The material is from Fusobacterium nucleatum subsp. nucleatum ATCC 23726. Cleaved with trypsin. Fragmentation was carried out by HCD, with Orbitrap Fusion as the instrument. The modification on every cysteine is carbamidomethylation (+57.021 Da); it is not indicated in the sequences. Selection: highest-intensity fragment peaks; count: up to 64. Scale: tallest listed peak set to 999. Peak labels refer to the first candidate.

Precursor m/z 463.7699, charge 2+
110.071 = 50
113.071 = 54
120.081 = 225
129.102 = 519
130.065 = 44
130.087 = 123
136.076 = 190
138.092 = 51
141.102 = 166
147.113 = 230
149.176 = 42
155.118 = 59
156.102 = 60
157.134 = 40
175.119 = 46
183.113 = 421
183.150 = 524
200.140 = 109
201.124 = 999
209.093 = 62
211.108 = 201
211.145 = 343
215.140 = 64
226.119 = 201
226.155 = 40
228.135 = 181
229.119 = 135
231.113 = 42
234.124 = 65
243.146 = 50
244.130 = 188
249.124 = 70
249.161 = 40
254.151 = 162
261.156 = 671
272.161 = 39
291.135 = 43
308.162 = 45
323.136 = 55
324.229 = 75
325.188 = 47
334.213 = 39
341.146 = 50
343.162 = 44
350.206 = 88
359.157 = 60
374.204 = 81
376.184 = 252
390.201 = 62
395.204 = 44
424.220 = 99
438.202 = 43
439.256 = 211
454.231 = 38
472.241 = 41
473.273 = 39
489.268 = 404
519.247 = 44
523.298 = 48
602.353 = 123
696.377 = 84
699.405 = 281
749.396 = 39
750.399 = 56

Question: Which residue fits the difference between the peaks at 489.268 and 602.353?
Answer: The step is 113.085; leucine or isoleucine (L/I) has residue mass 113.084 and matches it.

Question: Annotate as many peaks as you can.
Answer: 147.113 [y1], 261.156 [y2], 376.184 [y3], 489.268 [y4], 602.353 [y5], 699.405 [y6], 350.206 [y6^2], 228.135 [b2], 325.188 [b3], 129.102 [y1-H2O], 130.087 [y1-NH3], 243.146 [y2-H2O], 244.130 [y2-NH3], 359.157 [y3-NH3], 472.241 [y4-NH3], 211.108 [b2-NH3], 308.162 [b3-NH3], 200.140 [a2], 324.229 [int(PIL)], 343.162 [int(LDN)], 439.256 [int(PILD)]

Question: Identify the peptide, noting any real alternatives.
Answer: INPILDNK (prob. 99%)

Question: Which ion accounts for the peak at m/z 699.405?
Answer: That's y6 at m/z 699.405, in other words the last 6 residues (PILDNK), charge 1+.